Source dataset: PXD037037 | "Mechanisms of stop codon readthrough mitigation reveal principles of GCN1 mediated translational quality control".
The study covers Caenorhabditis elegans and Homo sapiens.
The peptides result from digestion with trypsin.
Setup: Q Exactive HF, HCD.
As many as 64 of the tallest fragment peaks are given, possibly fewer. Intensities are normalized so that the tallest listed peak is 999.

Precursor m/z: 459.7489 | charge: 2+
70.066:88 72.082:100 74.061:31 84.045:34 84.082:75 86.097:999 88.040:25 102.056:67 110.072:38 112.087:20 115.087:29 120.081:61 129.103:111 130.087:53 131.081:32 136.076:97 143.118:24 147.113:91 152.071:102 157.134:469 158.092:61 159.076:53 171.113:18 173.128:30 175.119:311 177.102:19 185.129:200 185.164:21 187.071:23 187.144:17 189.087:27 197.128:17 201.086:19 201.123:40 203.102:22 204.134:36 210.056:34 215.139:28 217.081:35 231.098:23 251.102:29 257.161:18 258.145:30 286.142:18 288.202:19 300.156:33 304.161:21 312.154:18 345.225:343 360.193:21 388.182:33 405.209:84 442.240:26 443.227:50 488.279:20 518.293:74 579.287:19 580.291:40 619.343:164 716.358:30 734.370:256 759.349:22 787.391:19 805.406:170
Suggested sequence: LADTLTER (firm, 99%)
Modifications: none; Calculated monoisotopic mass: 917.4818 Da; Matched intensity: 65%; Cleavages seen: 7 of 7; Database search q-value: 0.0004; Residues whose order the peaks leave open: none
Ions assigned:
70.066 88 unassigned
72.082 100 unassigned
74.061 31 imm T
84.045 34 imm E-18
84.082 75 unassigned
86.097 999 imm L/I
88.040 25 imm D
102.056 67 imm E
110.072 38 unassigned
112.087 20 imm R-17
115.087 29 unassigned
120.081 61 unassigned
129.103 111 unassigned
130.087 53 unassigned
131.081 32 unassigned
136.076 97 unassigned
143.118 24 unassigned
147.113 91 unassigned
152.071 102 unassigned
157.134 469 a2
158.092 61 y1-17
159.076 53 int(AD-28)
171.113 18 unassigned
173.128 30 unassigned
175.119 311 y1
177.102 19 unassigned
185.129 200 b2
185.164 21 unassigned
187.071 23 int(AD)
187.144 17 int(TL-28)
189.087 27 int(DT-28)
197.128 17 int(TL-18)
201.086 19 unassigned
201.123 40 unassigned
203.102 22 int(TE-28)
204.134 36 unassigned
210.056 34 unassigned
215.139 28 int(TL)
217.081 35 int(DT)
231.098 23 int(TE)
251.102 29 unassigned
257.161 18 unassigned
258.145 30 unassigned
286.142 18 unassigned
288.202 19 unassigned
300.156 33 b3
304.161 21 y2
312.154 18 unassigned
345.225 343 unassigned
360.193 21 unassigned
388.182 33 y3-17
405.209 84 y3
442.240 26 unassigned
443.227 50 unassigned
488.279 20 unassigned
518.293 74 y4
579.287 19 unassigned
580.291 40 unassigned
619.343 164 y5
716.358 30 y6-18
734.370 256 y6
759.349 22 unassigned
787.391 19 y7-18
805.406 170 y7